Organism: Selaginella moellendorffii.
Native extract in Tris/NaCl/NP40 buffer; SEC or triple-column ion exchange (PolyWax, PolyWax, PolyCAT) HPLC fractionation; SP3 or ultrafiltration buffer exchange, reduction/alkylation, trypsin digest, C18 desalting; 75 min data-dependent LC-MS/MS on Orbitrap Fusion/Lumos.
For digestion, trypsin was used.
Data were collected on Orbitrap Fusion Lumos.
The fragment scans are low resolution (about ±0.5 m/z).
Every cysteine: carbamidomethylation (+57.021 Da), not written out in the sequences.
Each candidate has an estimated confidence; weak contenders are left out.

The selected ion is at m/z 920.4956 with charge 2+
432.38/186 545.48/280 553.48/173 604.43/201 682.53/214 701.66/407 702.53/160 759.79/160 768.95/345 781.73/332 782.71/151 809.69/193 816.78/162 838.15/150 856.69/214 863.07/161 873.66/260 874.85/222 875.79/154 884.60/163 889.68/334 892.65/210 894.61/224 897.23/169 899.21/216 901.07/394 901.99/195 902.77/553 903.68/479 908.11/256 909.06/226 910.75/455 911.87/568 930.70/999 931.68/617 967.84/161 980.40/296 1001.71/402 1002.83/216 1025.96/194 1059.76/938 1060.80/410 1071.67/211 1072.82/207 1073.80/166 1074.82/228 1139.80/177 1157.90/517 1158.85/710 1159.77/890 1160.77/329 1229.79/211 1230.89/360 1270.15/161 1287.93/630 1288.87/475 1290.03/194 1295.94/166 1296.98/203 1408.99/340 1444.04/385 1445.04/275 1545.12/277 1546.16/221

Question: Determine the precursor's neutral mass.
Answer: 1838.977 Da, calculated as (m/z − 1.00728) × 2.

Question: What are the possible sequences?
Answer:
- PVVTGVEVEGGDGVIGSIR | very high

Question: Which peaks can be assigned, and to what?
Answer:
ion	m/z
y4	432.38
y5	545.48
y7	701.66
y8	816.78
y9	873.66
y10	930.70
y11	1059.76
y12	1158.85
y13	1287.93
y15	1444.04
y16	1545.12
b6	553.48
b7	682.53
b8	781.73
b9	910.75
b10	967.84
b12	1139.80
b14	1295.94
b15	1408.99
y9-NH3	856.69
b9-H2O	892.65
parent-H2O^2+	911.87
y7 isotope	702.53
b8 isotope	782.71
y10 isotope	931.68
y11 isotope	1060.80
y13 isotope	1288.87
y15 isotope	1445.04
y16 isotope	1546.16

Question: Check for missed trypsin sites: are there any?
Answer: Missed sites: 0.

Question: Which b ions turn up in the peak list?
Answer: b6, b7, b8, b9, b10, b12, b14 and b15.

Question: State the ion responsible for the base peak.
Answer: You are looking at y10 at m/z 930.70, which corresponds to the last 10 residues (GGDGVIGSIR), charge 1+.